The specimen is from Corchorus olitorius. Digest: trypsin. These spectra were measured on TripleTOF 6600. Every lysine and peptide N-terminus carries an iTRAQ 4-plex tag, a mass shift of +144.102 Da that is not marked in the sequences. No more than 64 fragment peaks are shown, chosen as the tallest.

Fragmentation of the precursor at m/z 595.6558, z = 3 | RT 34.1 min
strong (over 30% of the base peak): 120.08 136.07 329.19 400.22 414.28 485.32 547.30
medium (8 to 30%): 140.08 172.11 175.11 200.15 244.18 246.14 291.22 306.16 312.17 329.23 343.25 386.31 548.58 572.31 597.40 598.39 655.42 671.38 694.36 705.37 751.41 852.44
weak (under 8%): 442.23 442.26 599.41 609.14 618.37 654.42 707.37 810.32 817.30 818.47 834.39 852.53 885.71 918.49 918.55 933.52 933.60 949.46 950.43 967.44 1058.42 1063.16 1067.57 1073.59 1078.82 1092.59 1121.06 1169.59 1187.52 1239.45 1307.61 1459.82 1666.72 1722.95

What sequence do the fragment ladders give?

The 3+ precursor ion, m/z 595.6558, has neutral mass 1783.946 Da.

For the y series, read from the C-terminus and start from water plus a proton (19.018):
y1 175.11: +156.09 = R
y3 329.19: +154.08 = tentatively G + P, order unknown
y4 400.22: +71.03 = A
y5 547.30: +147.08 = F
y6 694.36: +147.06 = F
y8 852.44: +158.08 = tentatively A + S, or G + T, order unknown
How far from the last y ion to MH+? 932.51 = a stretch of undetermined residues

b series from the N-terminal end, starting value H+ (1.007):
b1 244.18: +243.17 = V with the terminal +144.10
b2 343.25: +99.07 = V
b3 414.28: +71.03 = A
b4 485.32: +71.04 = A
b5 598.39: +113.07 = L/I
b6 655.42: +57.03 = G
b7 818.47: +163.05 = Y

Joining the ladders at b 818.47 and y 852.44: 115.05 = D

Together the steps give VVAALGYD[gap 158.08]FFA[gap 154.08]R, with each open stretch written as its mass. I and L are not distinguished.

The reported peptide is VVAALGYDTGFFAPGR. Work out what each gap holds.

The gap of 158.08 is TG, calculated 158.069.
The gap of 154.08 is PG, calculated 154.074.
The whole peptide comes to 1783.938 Da, against 1783.946 measured.

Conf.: 0.99
Fragment annotation: 120.08 [immonium F], 136.07 [immonium Y], 175.11 [y1+], 244.18 [b1+], 312.17 [y3-NH3+], 329.19 [y3+], 343.25 [b2+], 400.22 [y4+], 414.28 [b3+], 485.32 [b4+], 547.30 [y5+], 598.39 [b5+], 655.42 [b6+], 694.36 [y6+], 751.41 [y7+], 818.47 [b7+], 834.39 [y8-H2O+], 852.44 [y8+], 933.52 [b8+], 949.46 [y9-H2O+], 950.43 [y9-NH3+], 967.44 [y9+], 1073.59 [b10-H2O+], 1187.52 [y11+]